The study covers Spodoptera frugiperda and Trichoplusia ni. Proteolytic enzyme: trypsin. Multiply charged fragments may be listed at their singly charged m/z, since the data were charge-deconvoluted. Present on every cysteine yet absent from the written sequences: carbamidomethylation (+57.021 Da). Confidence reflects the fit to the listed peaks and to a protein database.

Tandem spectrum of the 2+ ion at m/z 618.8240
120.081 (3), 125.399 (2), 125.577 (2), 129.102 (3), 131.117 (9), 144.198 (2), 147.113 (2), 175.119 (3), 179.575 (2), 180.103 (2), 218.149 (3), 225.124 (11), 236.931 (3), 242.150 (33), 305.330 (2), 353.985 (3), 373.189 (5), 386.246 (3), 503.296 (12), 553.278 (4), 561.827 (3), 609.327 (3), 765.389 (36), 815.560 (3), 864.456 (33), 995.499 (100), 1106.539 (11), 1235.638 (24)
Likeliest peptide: IQMVFDNLTR
Probability correct: 0.99
Could also be: none
Modifications: none
Elemental formula: C54H89N15O16S
Precursor error: +0.2 ppm
Share of listed intensity explained: 78%
From protein: Nuclear receptor-binding protein homolog (LOC113508812, A0A7E5X4W5)
Protein positions: 86-95
Organism: Trichoplusia ni
Fragment annotation: y1 = 175.119, y4 = 503.296, y6 = 765.389, y7 = 864.456, y8 = 995.499, b2 = 242.150, b3 = 373.189, y9-NH3 = 1106.539, y9-H2O(2+) = 553.278, b2-NH3 = 225.124, imm F = 120.081